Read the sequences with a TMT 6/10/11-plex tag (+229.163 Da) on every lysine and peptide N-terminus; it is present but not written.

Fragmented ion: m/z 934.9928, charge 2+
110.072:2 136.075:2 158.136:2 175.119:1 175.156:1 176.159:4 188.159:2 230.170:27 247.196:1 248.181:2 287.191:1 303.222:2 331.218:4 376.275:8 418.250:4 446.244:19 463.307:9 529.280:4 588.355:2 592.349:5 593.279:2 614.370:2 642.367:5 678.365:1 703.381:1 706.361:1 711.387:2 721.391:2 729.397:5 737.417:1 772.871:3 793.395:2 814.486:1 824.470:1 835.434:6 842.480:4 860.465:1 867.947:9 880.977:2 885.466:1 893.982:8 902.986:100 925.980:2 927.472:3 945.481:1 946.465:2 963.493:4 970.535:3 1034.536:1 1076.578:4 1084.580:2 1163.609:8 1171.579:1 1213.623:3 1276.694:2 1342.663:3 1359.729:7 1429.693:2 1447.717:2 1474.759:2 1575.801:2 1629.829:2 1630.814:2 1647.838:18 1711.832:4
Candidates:
1. TDM[Oxidation]LSIQNEESK, 50%
2. TDM[Oxidation]LSLQNEESK, 50%
The I/L forms fit the peaks equally well.
Measured neutral mass: 1867.971 Da
Fragment annotation (top candidate): 230.170 [intact tag], 303.222 [a(1)], 331.218 [b(1)], 376.275 [y(1)], 418.250 [a(2)], 446.244 [b(2)], 463.307 [y(2)], 529.280 [b(3)-64], 592.349 [y(3)], 593.279 [b(3)], 642.367 [b(4)-64], 678.365 [a(4)], 703.381 [y(4)-18], 706.361 [b(4)], 721.391 [y(4)], 729.397 [b(5)-64], 793.395 [b(5)], 835.434 [y(5)], 842.480 [b(6)-64], 902.986 [prec-64(2+)], 925.980 [prec-18(2+)], 945.481 [y(6)-18], 946.465 [y(6)-17], 963.493 [y(6)], 970.535 [b(7)-64], 1034.536 [b(7)], 1076.578 [y(7)], 1084.580 [b(8)-64], 1163.609 [y(8)], 1213.623 [b(9)-64], 1276.694 [y(9)], 1342.663 [b(10)-64], 1359.729 [y(10)-64], 1429.693 [b(11)-64], 1474.759 [y(11)-64]

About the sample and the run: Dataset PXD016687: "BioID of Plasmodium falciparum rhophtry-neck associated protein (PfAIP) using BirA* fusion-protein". Organism: Plasmodium falciparum. Sample conditions: material: schizont-infected erythrocytes; genotype: PfAIP-2xFKBP-GFP with mCherry-FRB-BirA* ligase; extract: streptavidin enrichment of biotinylated proteins; method: TMT labelling, nanoLC-MS/MS Q Exactive Plus, positive DDA; mixed samples: rapalog-treated and untreated. The protease used was trypsin.